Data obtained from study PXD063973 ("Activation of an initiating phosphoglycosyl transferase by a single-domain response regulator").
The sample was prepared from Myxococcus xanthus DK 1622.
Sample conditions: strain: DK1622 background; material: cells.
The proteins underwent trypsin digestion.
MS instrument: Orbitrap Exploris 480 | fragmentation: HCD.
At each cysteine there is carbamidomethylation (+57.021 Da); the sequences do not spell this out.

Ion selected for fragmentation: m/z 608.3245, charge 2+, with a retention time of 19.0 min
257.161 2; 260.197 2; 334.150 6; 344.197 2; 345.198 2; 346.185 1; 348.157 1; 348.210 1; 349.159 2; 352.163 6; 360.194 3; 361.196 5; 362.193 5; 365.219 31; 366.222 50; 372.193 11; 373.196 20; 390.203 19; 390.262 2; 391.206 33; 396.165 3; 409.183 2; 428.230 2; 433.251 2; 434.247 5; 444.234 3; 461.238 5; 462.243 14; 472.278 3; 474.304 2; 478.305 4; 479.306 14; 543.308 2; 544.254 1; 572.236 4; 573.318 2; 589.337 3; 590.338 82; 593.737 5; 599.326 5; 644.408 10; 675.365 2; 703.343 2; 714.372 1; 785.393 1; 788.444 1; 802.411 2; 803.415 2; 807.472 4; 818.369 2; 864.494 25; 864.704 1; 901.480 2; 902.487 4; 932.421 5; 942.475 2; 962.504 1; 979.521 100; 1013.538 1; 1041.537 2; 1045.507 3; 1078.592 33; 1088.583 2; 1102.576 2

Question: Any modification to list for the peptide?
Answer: Negative.

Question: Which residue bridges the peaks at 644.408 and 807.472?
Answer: The gap is 163.064, which matches tyrosine (Y), residue mass 163.063.

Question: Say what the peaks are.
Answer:
mz,ion
474.304,y4+
644.408,y6+
807.472,y7+
864.494,y8+
979.521,y9+
1078.592,y10+
352.163,b3+
409.183,b4+
942.475,b9+
1041.537,b10+
257.161,y2-NH3+
962.504,y9-NH3+
334.150,b3-H2O+
1013.538,a10+
599.326,parent-H2O++

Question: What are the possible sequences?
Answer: HVDGYGLTVVR
Confidence in the match: 0.99
Other candidates: none found